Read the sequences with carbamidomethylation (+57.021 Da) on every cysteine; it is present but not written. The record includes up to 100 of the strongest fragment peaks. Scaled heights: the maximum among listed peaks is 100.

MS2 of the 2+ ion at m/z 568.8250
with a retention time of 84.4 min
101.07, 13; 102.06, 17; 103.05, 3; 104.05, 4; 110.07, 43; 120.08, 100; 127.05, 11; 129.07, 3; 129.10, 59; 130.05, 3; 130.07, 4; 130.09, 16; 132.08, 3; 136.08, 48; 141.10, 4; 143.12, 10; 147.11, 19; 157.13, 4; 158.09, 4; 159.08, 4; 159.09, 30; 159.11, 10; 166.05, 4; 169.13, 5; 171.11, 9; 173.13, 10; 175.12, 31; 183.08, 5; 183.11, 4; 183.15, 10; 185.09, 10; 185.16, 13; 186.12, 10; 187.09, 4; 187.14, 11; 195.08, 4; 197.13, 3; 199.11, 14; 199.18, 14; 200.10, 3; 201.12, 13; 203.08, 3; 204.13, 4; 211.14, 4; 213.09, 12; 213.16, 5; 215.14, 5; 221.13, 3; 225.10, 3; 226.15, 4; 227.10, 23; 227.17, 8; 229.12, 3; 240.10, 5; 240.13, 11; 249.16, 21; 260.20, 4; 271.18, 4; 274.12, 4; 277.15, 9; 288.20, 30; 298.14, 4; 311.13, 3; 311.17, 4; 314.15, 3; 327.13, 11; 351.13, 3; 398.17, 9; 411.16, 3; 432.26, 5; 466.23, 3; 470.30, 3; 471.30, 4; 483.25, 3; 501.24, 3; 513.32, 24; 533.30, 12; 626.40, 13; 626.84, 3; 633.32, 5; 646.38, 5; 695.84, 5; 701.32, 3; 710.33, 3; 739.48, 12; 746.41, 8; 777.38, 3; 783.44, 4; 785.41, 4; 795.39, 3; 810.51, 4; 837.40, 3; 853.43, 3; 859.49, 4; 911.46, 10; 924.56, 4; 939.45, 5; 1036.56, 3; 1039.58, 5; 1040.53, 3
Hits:
#1 PDNALLPAGLR (99%)
Formula: C50H85N15O15; Calculated mass: 1135.6350 Da; Explained intensity: 18%; Cleavages seen: 8 of 10; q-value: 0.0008; Protein: Tropomodulin-1 (TMOD1, P28289); Position in protein: 39-49; Taxon: Homo sapiens; Observed mass: 1135.635 Da; Stretches of unproven order: P7-G9
Fragment assignments: {"y1-NH3": 158.09, "y1": 175.12, "a2": 185.09, "b2-H2O": 195.08, "b2": 213.09, "y2-NH3": 271.18, "y2": 288.20, "b3": 327.13, "b4": 398.17, "y5": 513.32, "y6": 626.40, "y7": 739.48, "y8": 810.51, "y9": 924.56, "y10": 1039.58}

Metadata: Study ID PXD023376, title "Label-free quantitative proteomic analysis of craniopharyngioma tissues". The sample derives from Homo sapiens. Experimental condition: material: tumor tissue; clinical group: adamantinomatous craniopharyngioma. Proteins were proteolysed with trypsin. Measured on Q Exactive Plus (HCD).